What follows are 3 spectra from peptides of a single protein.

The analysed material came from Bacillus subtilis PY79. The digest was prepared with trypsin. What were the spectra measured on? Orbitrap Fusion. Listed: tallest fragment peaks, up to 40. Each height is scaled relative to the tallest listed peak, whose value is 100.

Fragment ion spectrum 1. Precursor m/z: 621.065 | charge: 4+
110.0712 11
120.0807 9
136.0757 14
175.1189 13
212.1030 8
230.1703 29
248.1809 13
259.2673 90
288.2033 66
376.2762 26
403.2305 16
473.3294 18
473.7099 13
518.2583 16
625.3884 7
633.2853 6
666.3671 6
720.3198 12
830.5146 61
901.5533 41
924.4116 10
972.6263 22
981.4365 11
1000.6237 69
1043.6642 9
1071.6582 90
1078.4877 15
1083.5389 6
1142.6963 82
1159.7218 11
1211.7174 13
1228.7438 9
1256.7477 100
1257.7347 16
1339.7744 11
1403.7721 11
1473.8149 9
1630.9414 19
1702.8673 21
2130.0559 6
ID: [TMT6plex]-K[TMT6plex]QDAVAANM[Oxidation]PGGFSN[Deamidated]N[Deamidated]DIR
Chance of being right: 0.99
Peak assignments: 120.0807 (immonium F), 175.1189 (y1+), 212.1030 (int PGG), 230.1703 (whole tag), 288.2033 (y2+), 403.2305 (y3+), 518.2583 (y4+), 633.2853 (y5+), 720.3198 (y6+), 830.5146 (b3+), 901.5533 (b4+), 924.4116 (y8+), 972.6263 (a5+), 981.4365 (y9+), 1000.6237 (b5+), 1043.6642 (a6+), 1071.6582 (b6+), 1078.4877 (y10+), 1142.6963 (b7+), 1228.7438 (a8+), 1256.7477 (b8+), 1339.7744 (b9-CH4SO+), 1403.7721 (b9+), 2130.0559 (b17-CH4SO+)

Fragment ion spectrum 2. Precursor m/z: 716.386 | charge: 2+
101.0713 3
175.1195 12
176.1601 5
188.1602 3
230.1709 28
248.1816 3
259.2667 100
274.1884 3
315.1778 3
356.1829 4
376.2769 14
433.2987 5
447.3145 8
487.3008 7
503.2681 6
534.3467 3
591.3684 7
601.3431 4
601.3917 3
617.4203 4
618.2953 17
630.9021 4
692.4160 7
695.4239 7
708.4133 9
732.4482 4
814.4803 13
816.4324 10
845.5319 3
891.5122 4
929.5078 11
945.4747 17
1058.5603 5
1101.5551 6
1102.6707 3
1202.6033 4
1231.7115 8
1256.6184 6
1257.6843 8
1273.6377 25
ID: [TMT6plex]-TGDDVVELQAR
Chance of being right: 0.99
Peak assignments: 101.0713 (immonium Q), 175.1195 (y1+), 230.1709 (whole tag), 487.3008 (y4+), 503.2681 (b3+), 618.2953 (b4+), 814.4803 (y7+), 816.4324 (b6+), 929.5078 (y8+), 945.4747 (b7+), 1058.5603 (b8+), 1101.5551 (y10+)

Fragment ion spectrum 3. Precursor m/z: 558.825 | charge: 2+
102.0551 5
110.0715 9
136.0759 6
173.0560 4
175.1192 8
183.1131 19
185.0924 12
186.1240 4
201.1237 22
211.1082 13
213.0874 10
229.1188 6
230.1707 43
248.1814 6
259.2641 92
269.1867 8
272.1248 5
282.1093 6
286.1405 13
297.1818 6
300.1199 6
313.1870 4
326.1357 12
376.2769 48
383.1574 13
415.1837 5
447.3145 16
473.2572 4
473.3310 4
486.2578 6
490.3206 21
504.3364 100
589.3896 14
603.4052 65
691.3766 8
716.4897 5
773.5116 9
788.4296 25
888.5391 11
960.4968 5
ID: EVDGLVGAK[TMT6plex]
Chance of being right: 0.99
Peak assignments: 102.0551 (a1+), 173.0560 (int DG), 201.1237 (a2+), 211.1082 (b2-H2O+), 229.1188 (b2+), 230.1707 (whole tag), 272.1248 (int VDG), 286.1405 (int DGL), 326.1357 (b3-H2O+), 376.2769 (y1+), 383.1574 (b4-H2O+), 447.3145 (y2+), 504.3364 (y3+), 603.4052 (y4+), 716.4897 (y5+), 773.5116 (y6+), 888.5391 (y7+)

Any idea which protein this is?
Spore cortex-lytic enzyme (sleB, P50739).

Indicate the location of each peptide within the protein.
TGDDVVELQAR (40-50), EVDGLVGAK (84-92), KQDAVAANMPGGFSNNDIR (176-194).

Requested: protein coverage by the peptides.
The peptides include 39 of the 305 residues of the protein (13%).